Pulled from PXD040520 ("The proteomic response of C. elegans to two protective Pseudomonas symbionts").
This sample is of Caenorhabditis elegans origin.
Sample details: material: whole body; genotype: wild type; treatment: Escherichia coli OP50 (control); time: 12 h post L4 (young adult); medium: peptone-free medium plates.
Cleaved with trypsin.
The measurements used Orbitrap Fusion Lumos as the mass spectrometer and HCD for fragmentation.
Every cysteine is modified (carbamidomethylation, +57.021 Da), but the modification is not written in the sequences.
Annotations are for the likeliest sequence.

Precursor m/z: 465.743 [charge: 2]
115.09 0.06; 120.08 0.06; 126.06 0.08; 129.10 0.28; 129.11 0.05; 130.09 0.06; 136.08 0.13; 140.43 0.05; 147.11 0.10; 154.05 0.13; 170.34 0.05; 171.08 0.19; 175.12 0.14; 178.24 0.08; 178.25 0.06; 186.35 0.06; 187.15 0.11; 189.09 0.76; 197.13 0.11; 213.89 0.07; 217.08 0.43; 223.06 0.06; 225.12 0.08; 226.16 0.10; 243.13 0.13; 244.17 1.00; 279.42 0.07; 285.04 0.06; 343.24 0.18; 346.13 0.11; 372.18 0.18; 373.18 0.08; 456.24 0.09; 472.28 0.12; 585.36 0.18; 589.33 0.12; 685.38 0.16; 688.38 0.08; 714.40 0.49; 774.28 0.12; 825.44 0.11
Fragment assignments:
y1 +K 147.11
y2 +P 244.17
y3 +V 343.24
y4 +E 472.28
y5 +I 585.36
y6 +E 714.40
b2 +SE 217.08
b3 +E 346.13
y1-H2O 129.10
y1-NH3 130.09
y2-H2O 226.16
y7-H2O 825.44
a2 189.09
internal-VP 197.13
internal-EI-H2O 225.12
internal-EI 243.13
internal-EEI 372.18
Plausible peptides:
- SEEIEVPK (prob. 99%)
PTMs: none; Molecular formula: C40H67N9O16; Bond coverage: 6 of 7; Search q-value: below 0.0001; Protein: KH domain-containing protein akap-1 (akap-1, Q09285); Residues: 270-277